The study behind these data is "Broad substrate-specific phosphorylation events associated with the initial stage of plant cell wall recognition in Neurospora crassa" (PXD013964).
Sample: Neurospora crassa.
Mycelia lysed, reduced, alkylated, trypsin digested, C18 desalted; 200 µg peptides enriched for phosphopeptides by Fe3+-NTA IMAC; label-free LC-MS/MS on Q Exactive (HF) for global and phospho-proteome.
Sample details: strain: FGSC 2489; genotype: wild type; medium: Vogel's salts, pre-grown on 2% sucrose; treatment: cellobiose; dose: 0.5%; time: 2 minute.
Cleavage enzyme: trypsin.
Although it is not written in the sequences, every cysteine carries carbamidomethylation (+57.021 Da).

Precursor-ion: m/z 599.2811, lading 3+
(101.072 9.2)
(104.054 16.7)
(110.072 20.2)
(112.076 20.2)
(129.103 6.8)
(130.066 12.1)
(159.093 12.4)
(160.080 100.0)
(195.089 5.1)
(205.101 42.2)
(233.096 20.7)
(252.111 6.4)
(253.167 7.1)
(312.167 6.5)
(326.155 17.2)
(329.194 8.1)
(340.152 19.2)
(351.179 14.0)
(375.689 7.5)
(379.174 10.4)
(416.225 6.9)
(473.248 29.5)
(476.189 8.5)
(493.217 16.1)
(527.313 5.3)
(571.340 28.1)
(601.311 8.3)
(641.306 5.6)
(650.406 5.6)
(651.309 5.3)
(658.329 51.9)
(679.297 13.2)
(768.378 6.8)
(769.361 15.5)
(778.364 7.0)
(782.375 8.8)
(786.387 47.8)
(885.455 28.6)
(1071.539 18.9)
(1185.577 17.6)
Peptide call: MTPSGHNWVQGQGSGPR
Confidence in the match: 99%
Mods: none; Elemental formula: C75H114N26O24S; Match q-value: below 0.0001; Organism: Neurospora crassa
Fragment assignments:
101.072 → imm. Q
104.054 → imm. M
110.072 → imm. H
159.093 → imm. W
195.089 → internal GH
205.101 → a2
233.096 → b2
252.111 → internal HN
312.167 → y3-17
329.194 → y3
379.174 → internal PSGH
416.225 → y4
473.248 → y5
493.217 → internal PSGHN
601.311 → y6
641.306 → y7-17
658.329 → y7
679.297 → internal PSGHNW
768.378 → y8-18
769.361 → y8-17
782.375 → y15^2
786.387 → y8
885.455 → y9
1071.539 → y10
1185.577 → y11